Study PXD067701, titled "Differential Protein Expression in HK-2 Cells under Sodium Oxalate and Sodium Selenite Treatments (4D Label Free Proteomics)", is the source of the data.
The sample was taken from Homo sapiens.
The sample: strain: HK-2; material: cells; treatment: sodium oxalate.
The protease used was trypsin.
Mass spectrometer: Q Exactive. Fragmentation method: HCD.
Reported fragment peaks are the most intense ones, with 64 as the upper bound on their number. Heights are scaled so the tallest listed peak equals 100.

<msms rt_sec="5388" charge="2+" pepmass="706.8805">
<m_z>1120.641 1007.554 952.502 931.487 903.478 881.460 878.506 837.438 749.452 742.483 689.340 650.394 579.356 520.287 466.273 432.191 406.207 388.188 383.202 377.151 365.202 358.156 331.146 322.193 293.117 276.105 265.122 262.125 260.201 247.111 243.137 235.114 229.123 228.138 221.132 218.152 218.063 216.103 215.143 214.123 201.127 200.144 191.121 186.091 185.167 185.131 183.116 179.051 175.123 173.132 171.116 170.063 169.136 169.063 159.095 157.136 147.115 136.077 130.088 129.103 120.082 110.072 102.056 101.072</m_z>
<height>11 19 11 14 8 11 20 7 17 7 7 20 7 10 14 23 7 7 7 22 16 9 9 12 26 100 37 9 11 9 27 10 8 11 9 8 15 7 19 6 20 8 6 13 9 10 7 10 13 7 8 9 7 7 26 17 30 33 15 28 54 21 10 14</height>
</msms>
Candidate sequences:
1) EYLEEVAITFAK: almost certain, 99%
Formula: C66H101N13O21 | Calculated mass: 1411.7235 Da | Mass error: +16.2 ppm | Cleavages seen: 8 of 11 | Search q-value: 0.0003 | From protein: Trifunctional enzyme subunit alpha, mitochondrial (HADHA, P40939) | Species: Homo sapiens | Neutral mass: 1411.746 Da | Peptide ends: one end was not made by the enzyme | Residues the ladder does not order: E1-Y2, E5-V6, T9-F10
Assignments: 102.06 a1, 120.08 imm F, 129.10 y1-H2O, 130.09 y1-NH3, 136.08 imm Y, 147.12 y1, 200.14 y2-H2O, 201.13 y2-NH3, 218.15 y2, 265.12 a2, 293.12 b2, 388.19 b3-H2O, 406.21 b3, 466.27 y4, 579.36 y5, 650.39 y6, 878.51 y8, 1007.55 y9, 1120.64 y10